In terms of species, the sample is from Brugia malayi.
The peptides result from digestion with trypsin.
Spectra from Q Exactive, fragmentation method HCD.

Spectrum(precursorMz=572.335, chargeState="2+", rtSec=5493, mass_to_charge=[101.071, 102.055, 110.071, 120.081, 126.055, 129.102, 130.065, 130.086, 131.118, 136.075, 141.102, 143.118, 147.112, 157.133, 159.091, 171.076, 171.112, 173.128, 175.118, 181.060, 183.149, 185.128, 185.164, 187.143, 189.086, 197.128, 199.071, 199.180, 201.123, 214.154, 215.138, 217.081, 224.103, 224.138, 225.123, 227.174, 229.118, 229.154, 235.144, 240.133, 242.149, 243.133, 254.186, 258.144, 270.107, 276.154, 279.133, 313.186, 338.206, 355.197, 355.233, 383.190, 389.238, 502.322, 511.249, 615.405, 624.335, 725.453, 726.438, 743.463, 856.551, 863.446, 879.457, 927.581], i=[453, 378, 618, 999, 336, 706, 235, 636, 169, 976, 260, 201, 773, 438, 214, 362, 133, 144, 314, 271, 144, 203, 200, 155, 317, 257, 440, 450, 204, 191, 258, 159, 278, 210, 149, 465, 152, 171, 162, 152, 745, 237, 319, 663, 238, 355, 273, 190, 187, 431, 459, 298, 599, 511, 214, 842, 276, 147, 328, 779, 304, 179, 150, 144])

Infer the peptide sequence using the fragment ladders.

For the precursor at m/z 572.335 in charge state 2+, the neutral mass is 1142.655 Da.

The y ions, taken from the C-terminus, build up from water plus a proton (19.018):
y1 147.112: +128.094 = K
y2 276.154: +129.042 = E
y3 389.238: +113.084 = L/I
y4 502.322: +113.084 = L/I
y5 615.405: +113.083 = L/I
y6 743.463: +128.058 = Q
y7 856.551: +113.088 = L/I
y8 927.581: +71.030 = A
MH+ minus the last y ion: 216.08 = a gap that may be D + T, or E + S (this step gives no order)

What the steps support is {216.08}ALQLLLEK; they leave the rest open. L = Leu or Ile.

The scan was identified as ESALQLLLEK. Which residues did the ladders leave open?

ES accounts for the 216.08 gap (calc. 216.075).
Its calculated mass is 1142.655 Da, and the precursor gives 1142.655.

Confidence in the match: 99%
Peaks accounted for: y5 615.41 | y6 743.46 | y1 147.11 | y1-H2O 129.10 | y2-H2O 258.14 | y1-NH3 130.09 | y3 389.24 | y4 502.32 | internal-LQL 355.23 | Imm-Q 101.07 | b2-H2O 199.07 | a1 102.06 | y2 276.15 | y6-NH3 726.44 | a2 189.09 | y7 856.55 | b4-H2O 383.19 | b6-H2O 624.34 | b3-H2O 270.11 | b5-H2O 511.25 | internal-ALQ 313.19 | b2 217.08 | y6-H2O 725.45 | y8 927.58